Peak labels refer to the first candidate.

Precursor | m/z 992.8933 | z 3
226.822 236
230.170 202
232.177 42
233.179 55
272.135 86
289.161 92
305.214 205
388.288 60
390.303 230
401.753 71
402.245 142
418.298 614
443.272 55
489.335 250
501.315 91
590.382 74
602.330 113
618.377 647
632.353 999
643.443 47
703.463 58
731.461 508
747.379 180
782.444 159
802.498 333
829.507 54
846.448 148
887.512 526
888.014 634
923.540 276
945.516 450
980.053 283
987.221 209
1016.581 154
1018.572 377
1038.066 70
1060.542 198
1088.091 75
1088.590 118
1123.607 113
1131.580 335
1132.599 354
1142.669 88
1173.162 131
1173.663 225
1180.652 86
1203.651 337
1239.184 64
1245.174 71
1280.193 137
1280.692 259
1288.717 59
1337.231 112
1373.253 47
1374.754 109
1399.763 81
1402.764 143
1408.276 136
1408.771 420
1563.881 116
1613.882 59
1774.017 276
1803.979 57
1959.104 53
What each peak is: 632.353 -> y5 | 618.377 -> b3 | 888.014 -> y13++ 13C | 418.298 -> b1 | 887.512 -> y13++ | 731.461 -> b4 | 945.516 -> y8 | 1018.572 -> b7 | 1203.651 -> b9 | 1131.580 -> y10 | 802.498 -> b5 | 980.053 -> y15++ | 923.540 -> b12++ | 1774.017 -> y13 | 1280.692 -> y21++ 13C | 489.335 -> b2 | 390.303 -> a1 | 1173.663 -> b17++ 13C | 987.221 -> precursor-NH3+++ | 305.214 -> cleaved tag | 1060.542 -> y9 | 747.379 -> y6 | 782.444 -> y11++ | 1016.581 -> b14++ | 846.448 -> y7 | 402.245 -> y3 | 1280.193 -> y21++ | 1173.162 -> b17++ | 1088.590 -> y17++ 13C | 1563.881 -> y11 | 1123.607 -> y18++ | 289.161 -> y2 | 501.315 -> y4 | 272.135 -> y2-NH3 | 1088.091 -> y17++ | 590.382 -> a3 | 703.463 -> a4 | 829.507 -> int. PIK[+304.2071]AD | 1959.104 -> y15 | 643.443 -> int. PIK[+304.2071]
Peptide matches:
  [+304.2071]-IAEIATDNAPIK[+304.2071]ADVVDMVINR 99%
Formula: C118[13C]14H224N30[15N]4O40S; Calculated monoisotopic mass: 2975.6611 Da; Cleavages seen: 17 of 21; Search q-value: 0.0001; Source protein: 2-methylcitrate dehydratase (Bd2500, Q6MKA6); Residues: 25-46; Order not shown by the fragments: T6-D7, N8-A9, P10-I11, N21-R22

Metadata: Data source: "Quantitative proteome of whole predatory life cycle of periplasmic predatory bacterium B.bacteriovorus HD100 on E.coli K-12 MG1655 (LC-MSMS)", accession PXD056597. In terms of species, the sample is from Bdellovibrio bacteriovorus HD100. Sample conditions: strain: HD100 and K-12 MG1655; material: cell pellet; genotype: wild type; medium: Ca/HEPES buffer. Enzymatic digestion was performed using trypsin. The instrument in this experiment was Orbitrap Fusion Lumos.